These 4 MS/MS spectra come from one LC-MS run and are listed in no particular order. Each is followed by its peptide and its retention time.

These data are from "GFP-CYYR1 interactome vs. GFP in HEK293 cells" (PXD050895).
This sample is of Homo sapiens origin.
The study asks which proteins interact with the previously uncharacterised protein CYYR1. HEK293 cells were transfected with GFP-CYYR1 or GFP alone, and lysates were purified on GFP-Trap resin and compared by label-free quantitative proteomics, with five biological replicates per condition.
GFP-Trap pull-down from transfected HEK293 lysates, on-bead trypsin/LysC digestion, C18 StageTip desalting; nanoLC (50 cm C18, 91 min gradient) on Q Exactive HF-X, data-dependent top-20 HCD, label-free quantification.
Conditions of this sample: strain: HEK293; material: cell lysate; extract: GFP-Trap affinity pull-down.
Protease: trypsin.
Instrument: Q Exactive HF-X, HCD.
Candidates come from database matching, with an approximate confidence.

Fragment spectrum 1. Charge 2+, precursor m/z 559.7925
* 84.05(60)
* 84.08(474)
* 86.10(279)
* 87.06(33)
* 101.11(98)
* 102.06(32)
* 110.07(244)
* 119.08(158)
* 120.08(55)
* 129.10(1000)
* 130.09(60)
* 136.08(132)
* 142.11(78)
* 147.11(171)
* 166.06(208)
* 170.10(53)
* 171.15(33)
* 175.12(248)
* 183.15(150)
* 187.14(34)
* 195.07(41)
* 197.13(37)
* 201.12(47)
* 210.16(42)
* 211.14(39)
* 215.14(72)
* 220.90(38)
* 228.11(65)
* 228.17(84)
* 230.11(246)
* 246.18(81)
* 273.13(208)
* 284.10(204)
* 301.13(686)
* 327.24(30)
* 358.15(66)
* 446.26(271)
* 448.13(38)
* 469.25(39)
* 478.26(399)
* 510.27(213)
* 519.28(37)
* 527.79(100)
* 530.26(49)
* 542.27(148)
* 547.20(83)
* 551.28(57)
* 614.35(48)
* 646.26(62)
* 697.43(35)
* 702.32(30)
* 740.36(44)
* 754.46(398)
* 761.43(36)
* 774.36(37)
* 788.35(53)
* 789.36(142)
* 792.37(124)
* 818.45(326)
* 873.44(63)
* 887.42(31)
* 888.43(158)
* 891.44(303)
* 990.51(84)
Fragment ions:
86.10 → L/I immonium
87.06 → N immonium
110.07 → H immonium
136.08 → Y immonium
175.12 → y1+
273.13 → a2+
301.13 → b2+
358.15 → b3+
446.26 → y8-CH4SO++
478.26 → y8++
527.79 → prec-CH4SO++
551.28 → prec-NH3++
697.43 → y6-CH4SO+
754.46 → y7-CH4SO+
761.43 → y6+
818.45 → y7+
Sequence: YHGNVM(ox)LLR (very strong)
RT: 30.4 min

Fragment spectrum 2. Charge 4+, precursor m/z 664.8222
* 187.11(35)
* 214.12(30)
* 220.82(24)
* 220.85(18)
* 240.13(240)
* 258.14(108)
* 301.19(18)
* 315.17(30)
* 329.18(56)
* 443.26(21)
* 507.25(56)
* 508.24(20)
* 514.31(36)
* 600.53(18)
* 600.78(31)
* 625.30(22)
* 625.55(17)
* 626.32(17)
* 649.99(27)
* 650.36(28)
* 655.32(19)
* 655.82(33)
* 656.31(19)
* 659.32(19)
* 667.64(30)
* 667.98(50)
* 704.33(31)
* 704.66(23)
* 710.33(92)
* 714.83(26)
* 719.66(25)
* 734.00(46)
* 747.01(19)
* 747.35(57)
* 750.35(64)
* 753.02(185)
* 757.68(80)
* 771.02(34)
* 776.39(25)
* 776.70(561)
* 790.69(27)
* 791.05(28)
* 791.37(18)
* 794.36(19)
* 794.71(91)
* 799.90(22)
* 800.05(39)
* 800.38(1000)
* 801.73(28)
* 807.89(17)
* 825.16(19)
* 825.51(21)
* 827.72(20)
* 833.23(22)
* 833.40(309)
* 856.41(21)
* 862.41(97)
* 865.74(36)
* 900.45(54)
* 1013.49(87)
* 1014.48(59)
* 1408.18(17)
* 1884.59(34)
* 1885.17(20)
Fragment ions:
187.11 → internal SV
240.13 → b3-H2O+
258.14 → b3+
301.19 → a4+
329.18 → b4+
508.24 → y9++
514.31 → y5+
600.53 → y21++++
600.78 → y21++++ iso1
626.32 → y6-NH3+
667.64 → y17+++
667.98 → y17+++ iso1
710.33 → y18+++
734.00 → b20+++
753.02 → y19+++
776.70 → y20+++
800.38 → y21+++
807.89 → y14++
833.40 → y22+++
862.41 → y23+++
900.45 → y8+
Sequence: ASVAAQQQEEARRSEDQEEGGRPK (very strong)
Probable co-eluting peptide: AAATPESQEPQAK (2+), giving b3+ 214.12, b4+ 315.17, y4+ 443.26, y9+ 1013.49
RT: 20.8 min

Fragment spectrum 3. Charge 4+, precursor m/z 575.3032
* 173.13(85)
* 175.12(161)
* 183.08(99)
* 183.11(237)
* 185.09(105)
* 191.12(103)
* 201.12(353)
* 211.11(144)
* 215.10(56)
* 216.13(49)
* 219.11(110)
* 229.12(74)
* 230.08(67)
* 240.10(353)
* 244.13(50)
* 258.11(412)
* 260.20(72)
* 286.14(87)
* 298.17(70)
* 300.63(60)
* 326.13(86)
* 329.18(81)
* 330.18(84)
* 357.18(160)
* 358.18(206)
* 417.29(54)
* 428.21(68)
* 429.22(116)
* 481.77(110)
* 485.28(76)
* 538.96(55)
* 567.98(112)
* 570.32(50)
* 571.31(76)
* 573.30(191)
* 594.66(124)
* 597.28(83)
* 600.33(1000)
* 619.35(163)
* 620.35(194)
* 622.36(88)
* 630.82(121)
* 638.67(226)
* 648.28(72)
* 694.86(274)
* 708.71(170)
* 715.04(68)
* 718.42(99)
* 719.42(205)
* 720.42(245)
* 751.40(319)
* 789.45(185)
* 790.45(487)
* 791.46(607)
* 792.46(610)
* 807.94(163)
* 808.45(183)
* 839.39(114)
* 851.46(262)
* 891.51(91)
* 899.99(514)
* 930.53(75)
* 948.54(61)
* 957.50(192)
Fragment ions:
175.12 → y1+
286.14 → b3+
298.17 → internal PSL
538.96 → y12+++
567.98 → y13+++
573.30 → y8++
597.28 → b6+
600.33 → y14+++
630.82 → y9++
638.67 → y15+++
694.86 → y10++
708.71 → b18+++
751.40 → y11++
807.94 → y12++
808.45 → y12++ iso1
851.46 → y13++
899.99 → y14++
957.50 → y15++
Sequence: GVEVDPSLIKDTWHQVYRR (very strong)
RT: 61.0 min

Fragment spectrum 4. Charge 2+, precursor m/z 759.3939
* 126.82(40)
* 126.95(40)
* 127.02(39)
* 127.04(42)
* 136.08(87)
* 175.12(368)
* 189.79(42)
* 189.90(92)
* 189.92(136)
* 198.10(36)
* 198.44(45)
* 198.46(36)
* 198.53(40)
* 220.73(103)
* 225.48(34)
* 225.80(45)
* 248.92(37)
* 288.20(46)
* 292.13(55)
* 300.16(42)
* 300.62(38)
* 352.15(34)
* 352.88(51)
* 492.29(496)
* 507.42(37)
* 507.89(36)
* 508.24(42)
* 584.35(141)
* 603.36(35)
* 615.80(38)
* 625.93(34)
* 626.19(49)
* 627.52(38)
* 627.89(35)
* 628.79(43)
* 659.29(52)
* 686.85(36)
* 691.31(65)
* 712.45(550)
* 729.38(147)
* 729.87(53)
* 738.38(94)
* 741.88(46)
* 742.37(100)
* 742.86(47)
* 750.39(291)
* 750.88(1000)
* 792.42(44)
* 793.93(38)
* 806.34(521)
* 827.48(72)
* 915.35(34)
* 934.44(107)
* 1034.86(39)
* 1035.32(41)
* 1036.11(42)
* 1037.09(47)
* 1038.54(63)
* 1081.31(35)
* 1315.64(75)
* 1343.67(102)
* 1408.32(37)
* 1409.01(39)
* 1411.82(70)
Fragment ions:
136.08 → Y immonium
175.12 → y1+
288.20 → y2+
292.13 → b3+
492.29 → y8++
584.35 → y5+
615.80 → b11++
686.85 → y11-NH3++
691.31 → b6+
712.45 → y6+
750.39 → prec-H2O++
750.88 → prec-NH3++
806.34 → b7+
827.48 → y7+
934.44 → b8+
1343.67 → b12+
Sequence: GAYQDRDKPAQIR (very strong)
RT: 20.4 min